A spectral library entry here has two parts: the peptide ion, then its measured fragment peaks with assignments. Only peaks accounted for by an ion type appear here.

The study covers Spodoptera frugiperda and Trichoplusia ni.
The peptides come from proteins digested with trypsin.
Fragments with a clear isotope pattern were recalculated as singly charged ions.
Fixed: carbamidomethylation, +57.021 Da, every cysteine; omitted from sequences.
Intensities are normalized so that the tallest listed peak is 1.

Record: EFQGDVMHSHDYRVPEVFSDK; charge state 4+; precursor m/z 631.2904
120.081 (0.14) = imm F
129.102 (0.05) = y1-H2O
130.086 (0.03) = y1-NH3
147.113 (0.06) = y1
225.099 (0.02) = int. HS
249.124 (0.15) = a2
259.108 (0.09) = b2-H2O
262.140 (0.04) = y2
272.125 (0.03) = int. GDV
276.134 (0.03) = int. FQ
301.114 (0.01) = int. QGD
349.173 (0.05) = y3
387.166 (0.05) = b3-H2O
496.240 (0.03) = y4
572.607 (0.03) = y14+++
595.312 (0.01) = y5
616.293 (0.05) = y15+++
676.310 (0.01) = b17+++
687.658 (0.02) = y17+++
821.405 (0.04) = y7
1239.638 (0.70) = y10
1354.664 (0.06) = y11
1491.719 (0.06) = y12
1578.762 (0.23) = y13
1715.809 (0.18) = y14
1846.858 (0.10) = y15
1945.924 (0.12) = y16
2099.966 (0.05) = y18-H2O
2117.975 (0.62) = y18
2229.005 (1.00) = y19-NH3
2246.038 (0.06) = y19
Confidence in the match: 99%